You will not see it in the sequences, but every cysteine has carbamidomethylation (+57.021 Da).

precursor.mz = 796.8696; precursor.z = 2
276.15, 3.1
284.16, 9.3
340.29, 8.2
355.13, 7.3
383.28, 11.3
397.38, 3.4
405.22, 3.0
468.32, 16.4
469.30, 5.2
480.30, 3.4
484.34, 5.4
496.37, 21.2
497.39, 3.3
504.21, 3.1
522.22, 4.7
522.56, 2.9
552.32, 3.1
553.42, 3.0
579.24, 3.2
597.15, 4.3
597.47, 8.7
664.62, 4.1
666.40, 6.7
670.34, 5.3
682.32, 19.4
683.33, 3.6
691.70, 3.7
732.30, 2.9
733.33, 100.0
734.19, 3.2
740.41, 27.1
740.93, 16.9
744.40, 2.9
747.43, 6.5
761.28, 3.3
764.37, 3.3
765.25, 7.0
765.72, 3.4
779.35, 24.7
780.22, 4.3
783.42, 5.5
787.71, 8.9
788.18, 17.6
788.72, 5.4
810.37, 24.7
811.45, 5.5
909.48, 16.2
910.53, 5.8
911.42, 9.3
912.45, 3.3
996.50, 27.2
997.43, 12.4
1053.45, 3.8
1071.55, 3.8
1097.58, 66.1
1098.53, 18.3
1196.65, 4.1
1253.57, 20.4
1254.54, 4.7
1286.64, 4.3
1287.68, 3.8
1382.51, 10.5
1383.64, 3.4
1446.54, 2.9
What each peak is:
340.29	b3
397.38	b4
468.32	a5
496.37	b5
497.39	b5 13C
504.21	y4-H2O
522.22	y4
597.47	b6
666.40	b7-H2O
682.32	y5
683.33	y5 13C
740.41	y13++
783.42	b8
788.18	p-H2O++
810.37	y6
811.45	y6 13C
909.48	y7
910.53	y7 13C
911.42	b9
912.45	b9 13C
996.50	y8
997.43	y8 13C
1071.55	b10
1097.58	y9
1098.53	y9 13C
1196.65	y10
1253.57	y11
1254.54	y11 13C
1286.64	b12
1287.68	b12 13C
1382.51	y12
1383.64	y12 13C
Likeliest peptide: LPEGVTSVQCSQCK (secure, 99%)
Mods: only the fixed ones
Theoretical neutral mass: 1591.7334 Da
Bond coverage: 11 of 13
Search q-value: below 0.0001
Protein: YABBY protein C-terminal domain-containing protein (AB1Y20_017535, A0AB34JNQ6)
Precursor neutral mass: 1591.725 Da
Order taken from the database: S11-Q12, C13-K14

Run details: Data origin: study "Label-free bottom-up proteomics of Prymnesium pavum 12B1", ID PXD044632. Material from Prymnesium parvum was analysed. Experimental condition: strain: 12B1; material: lyophilized cell pellet; extract: tryptic peptides (urea/SDS lysate). Protease: trypsin. The instrument in this experiment was Orbitrap Fusion; ions were fragmented by CID. MS2 resolution: low (0.5 m/z tolerance).